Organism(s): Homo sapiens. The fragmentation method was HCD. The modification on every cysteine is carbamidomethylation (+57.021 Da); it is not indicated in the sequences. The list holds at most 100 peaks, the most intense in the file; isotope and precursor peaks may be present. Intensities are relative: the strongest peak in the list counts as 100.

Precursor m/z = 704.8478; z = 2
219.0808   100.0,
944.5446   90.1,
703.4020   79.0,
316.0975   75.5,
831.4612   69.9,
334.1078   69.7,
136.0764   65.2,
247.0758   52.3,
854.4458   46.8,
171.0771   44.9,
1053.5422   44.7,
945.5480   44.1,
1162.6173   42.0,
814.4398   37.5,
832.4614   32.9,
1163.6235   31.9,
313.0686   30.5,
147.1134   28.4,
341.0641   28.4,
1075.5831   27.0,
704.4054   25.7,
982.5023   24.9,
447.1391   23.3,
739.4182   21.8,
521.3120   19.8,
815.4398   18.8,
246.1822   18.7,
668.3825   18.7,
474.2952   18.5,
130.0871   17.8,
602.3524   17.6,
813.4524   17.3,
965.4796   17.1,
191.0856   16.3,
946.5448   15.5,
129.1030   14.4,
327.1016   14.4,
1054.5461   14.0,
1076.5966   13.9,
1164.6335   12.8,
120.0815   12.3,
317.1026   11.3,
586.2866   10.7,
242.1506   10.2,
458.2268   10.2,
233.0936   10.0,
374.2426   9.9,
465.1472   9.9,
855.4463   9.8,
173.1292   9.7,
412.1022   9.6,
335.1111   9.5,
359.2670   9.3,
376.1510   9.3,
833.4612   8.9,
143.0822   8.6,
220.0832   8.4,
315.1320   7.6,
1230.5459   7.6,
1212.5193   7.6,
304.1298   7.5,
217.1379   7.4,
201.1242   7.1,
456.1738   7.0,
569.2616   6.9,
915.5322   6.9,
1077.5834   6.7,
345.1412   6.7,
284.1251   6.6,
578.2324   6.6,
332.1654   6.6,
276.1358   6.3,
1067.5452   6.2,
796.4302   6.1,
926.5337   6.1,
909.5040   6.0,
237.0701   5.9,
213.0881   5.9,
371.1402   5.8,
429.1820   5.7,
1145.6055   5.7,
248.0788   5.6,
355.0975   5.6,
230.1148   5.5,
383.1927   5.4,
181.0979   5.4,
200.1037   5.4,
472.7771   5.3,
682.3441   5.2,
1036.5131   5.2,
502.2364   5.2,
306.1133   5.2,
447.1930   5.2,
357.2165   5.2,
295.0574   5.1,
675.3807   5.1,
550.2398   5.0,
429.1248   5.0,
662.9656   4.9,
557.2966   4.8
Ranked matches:
1. N[Deamidated]MSMLQTQDLVK [99%]
Modifications: deamidation on N1 | Elemental formula: C58H101N15O21S2 | Calculated monoisotopic mass: 1407.6738 Da | Precursor mass error: +5.1 ppm | Cleavages seen: 9 of 11 | Organism: Homo sapiens | Precursor neutral mass: 1407.681 Da | Order not shown by the fragments: N1-M2, Q6-T7
Annotation: 129.10 [y1-H2O], 130.09 [y1-NH3], 147.11 [y1], 219.08 [a2], 220.08 [a2 M+1], 230.11 [internal QT], 242.15 [internal LQ], 246.18 [y2], 247.08 [b2], 248.08 [b2 M+1], 306.11 [a3], 316.10 [b3-H2O], 317.10 [b3-H2O M+1], 332.17 [internal SML], 334.11 [b3], 335.11 [b3 M+1], 345.14 [internal TQD], 359.27 [y3], 447.14 [b4-H2O], 458.23 [internal TQDL], 465.15 [b4], 472.78 [y8²⁺], 474.30 [y4], 550.24 [a5], 578.23 [b5], 602.35 [y5], 813.45 [y7-H2O], 814.44 [y7-NH3], 815.44 [y7-NH3 M+1], 831.46 [y7], 832.46 [y7 M+1], 833.46 [y7 M+2], 926.53 [y8-H2O], 944.54 [y8], 945.55 [y8 M+1], 946.54 [y8 M+2], 1075.58 [y9], 1162.62 [y10], 1163.62 [y10 M+1], 1164.63 [y10 M+2]